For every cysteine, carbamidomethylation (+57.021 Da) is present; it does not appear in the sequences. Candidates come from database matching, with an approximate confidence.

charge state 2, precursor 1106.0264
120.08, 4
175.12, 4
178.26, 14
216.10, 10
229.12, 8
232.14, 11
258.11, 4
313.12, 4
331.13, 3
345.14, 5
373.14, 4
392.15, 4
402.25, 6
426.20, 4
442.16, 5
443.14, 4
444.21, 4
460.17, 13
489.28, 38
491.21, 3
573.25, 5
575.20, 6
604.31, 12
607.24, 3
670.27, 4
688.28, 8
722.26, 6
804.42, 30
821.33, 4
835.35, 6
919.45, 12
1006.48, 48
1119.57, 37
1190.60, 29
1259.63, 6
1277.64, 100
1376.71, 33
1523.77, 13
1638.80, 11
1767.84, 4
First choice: IDSQEDFVSALSDSIDSGIGR
Probability: 99%
PTMs: none; Monoisotopic mass: 2210.0339 Da; Error: +2.0 ppm; Cleavages seen: 16 of 20; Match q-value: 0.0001; Protein: Flagellin (flaCch1, Q2KCF1); Protein positions: 239-259; Species: Rhizobium etli; Measured neutral mass: 2210.038 Da; Residues whose order the peaks leave open: I1-D2, S3-Q4, S14-I15, G18-I19
Annotated peaks:
1277.64 y13
1006.48 y10
489.28 y5
1119.57 y11
1376.71 y14
804.42 y8
1190.60 y12
1523.77 y15
460.17 int(DSQE)
919.45 y9
604.31 y6
1638.80 y16
232.14 y2
216.10 int(SQ)
229.12 b2
688.28 b6
1259.63 y13-H2O
402.25 y4
835.35 b7
345.14 int(SQE)
573.25 b5
175.12 y1
1767.84 y17
373.14 int(QED)
313.12 int(DSQ-H2O)
392.15 int(EDF)
258.11 int(QE)
426.20 b4-H2O
444.21 b4
120.08 imm(F)
670.27 b6-H2O
331.13 int(DSQ)
491.21 int(EDFV)

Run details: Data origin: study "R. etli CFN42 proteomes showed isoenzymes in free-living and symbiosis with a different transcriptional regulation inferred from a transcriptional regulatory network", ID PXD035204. Organism: Rhizobium etli CFN 42. Experimental condition: strain: CFN42; material: free-living cells; setting: free-living culture; time: 6 h growth; medium: minimal medium with ammonium chloride and succinate. Proteolytic enzyme: trypsin. Precursors were fragmented using HCD; instrument: LTQ.